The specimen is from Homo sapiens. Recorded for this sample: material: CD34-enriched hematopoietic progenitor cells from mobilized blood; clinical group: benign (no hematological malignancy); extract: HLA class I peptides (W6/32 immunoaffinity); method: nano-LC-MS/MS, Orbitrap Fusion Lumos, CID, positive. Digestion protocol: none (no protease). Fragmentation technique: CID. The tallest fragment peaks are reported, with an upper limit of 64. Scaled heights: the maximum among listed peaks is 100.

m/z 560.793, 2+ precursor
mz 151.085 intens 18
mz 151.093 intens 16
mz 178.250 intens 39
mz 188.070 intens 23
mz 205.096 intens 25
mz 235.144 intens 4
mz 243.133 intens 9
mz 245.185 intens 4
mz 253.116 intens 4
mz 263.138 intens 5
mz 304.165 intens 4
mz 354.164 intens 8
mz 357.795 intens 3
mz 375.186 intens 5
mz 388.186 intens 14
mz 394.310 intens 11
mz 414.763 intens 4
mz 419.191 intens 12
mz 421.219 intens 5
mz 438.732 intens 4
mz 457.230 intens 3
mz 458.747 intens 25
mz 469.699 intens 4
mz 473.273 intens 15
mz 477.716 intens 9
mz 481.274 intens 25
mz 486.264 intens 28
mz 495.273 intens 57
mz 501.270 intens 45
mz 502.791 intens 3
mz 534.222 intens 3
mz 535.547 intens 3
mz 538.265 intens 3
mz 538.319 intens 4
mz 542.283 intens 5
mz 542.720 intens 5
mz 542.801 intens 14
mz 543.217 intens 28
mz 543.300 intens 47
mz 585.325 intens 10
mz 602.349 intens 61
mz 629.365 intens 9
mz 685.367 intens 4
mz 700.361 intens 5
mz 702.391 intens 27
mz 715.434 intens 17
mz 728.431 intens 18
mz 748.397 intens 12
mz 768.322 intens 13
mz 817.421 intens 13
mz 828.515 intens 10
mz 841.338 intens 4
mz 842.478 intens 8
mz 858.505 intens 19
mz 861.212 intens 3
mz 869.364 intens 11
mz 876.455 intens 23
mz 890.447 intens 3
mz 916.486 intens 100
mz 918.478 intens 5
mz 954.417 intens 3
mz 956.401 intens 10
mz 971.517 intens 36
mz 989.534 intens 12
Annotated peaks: 205.096 (y1+) | 304.165 (y2+) | 419.191 (y3+) | 700.361 (y6+) | 421.219 (b3+) | 702.391 (b6+) | 817.421 (b7+) | 916.486 (b8+) | 458.747 (b8++) | 685.367 (b6-NH3+)
Best hit: RYTPAIDVW
Confidence in the match: near certain, 99%
Mods: none | Formula: C53H77N13O14 | Calculated monoisotopic mass: 1119.5713 Da | Share of listed intensity explained: 22% | Bonds covered: 4 of 8 | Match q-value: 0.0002
Probably co-isolated: EYLIKVNEI (2+, m/z 560.82): 375.186 (y3+) | 602.349 (y5+) | 715.434 (y6+) | 828.515 (y7+) | 989.534 (b8+)